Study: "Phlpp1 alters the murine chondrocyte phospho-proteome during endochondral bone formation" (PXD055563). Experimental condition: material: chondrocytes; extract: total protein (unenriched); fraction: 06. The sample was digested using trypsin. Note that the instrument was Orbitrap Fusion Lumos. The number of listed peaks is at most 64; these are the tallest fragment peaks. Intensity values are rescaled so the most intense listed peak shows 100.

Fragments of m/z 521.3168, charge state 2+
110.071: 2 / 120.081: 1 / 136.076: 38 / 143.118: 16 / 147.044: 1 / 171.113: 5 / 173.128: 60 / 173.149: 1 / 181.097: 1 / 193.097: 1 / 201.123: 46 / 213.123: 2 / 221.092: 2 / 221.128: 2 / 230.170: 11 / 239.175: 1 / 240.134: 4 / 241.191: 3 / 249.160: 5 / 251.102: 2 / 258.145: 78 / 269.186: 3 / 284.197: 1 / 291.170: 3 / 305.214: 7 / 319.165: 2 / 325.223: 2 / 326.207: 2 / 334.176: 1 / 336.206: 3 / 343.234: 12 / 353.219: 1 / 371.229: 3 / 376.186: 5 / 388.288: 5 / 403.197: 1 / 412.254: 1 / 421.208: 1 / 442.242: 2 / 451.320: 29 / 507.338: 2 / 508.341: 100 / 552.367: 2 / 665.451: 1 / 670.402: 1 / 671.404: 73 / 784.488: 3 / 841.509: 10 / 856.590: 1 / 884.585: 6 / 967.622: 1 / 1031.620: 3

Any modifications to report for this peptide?
Yes. The peptide carries the following: a TMTpro tag on K7.

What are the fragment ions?
451.320 y1 | 508.341 y2 | 671.404 y3 | 784.488 y4 | 841.509 y5 | 201.123 b2 | 258.145 b3 | 371.229 b4 | 240.134 b3-H2O | 353.219 b4-H2O | 173.128 a2 | 343.234 a4 | 143.118 internal-LG-CO | 171.113 internal-LG | 193.097 internal-YG-CO | 221.092 internal-YG | 284.197 internal-LGL | 334.176 internal-GLY | 136.076 Y immonium | 305.214 cleaved tag

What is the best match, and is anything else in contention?
1. SLGLYGK(+304.21), 98%

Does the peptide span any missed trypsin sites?
No.

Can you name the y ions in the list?
y1, y2, y3, y4 and y5.